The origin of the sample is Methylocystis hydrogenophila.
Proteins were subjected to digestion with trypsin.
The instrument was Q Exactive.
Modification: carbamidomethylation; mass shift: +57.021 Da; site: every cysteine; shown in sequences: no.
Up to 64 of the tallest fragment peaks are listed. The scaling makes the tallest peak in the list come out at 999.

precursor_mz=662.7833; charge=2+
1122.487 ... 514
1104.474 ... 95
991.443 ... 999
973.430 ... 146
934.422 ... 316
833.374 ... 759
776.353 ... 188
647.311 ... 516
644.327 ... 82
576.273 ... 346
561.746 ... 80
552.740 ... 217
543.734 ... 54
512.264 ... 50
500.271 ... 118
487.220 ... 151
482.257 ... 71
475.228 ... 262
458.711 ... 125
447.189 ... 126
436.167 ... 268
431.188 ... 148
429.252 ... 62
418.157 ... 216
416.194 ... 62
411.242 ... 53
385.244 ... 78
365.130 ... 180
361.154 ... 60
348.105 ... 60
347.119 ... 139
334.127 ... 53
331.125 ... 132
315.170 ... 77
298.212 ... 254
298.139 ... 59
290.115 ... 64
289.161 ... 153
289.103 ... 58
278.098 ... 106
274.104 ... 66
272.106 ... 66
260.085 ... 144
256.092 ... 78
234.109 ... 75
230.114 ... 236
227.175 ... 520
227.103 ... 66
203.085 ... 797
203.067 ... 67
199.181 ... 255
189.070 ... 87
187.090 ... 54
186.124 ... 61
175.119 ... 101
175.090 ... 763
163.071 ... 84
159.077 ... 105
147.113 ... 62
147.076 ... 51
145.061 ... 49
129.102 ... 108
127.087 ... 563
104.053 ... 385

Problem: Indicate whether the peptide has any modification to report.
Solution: Modifications to report: none.

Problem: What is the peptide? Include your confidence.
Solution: AMMGTGEATGENR, probability 99%

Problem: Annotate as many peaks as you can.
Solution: y1 = 175.119; y2 = 289.161; y4 = 475.228; y5 = 576.273; y6 = 647.311; y7 = 776.353; y8 = 833.374; y9 = 934.422; y10 = 991.443; y11 = 1122.487; y11 2+ = 561.746; b2 = 203.085; b3 = 334.127; y9-H2O 2+ = 458.711; y10-H2O = 973.430; y10-H2O 2+ = 487.220; y11-H2O = 1104.474; y11-H2O 2+ = 552.740; a2 = 175.090; int. GT = 159.077; int. MG = 189.070; int. ATG = 230.114; int. MGT-H2O = 272.106; int. MGT = 290.115; imm M = 104.053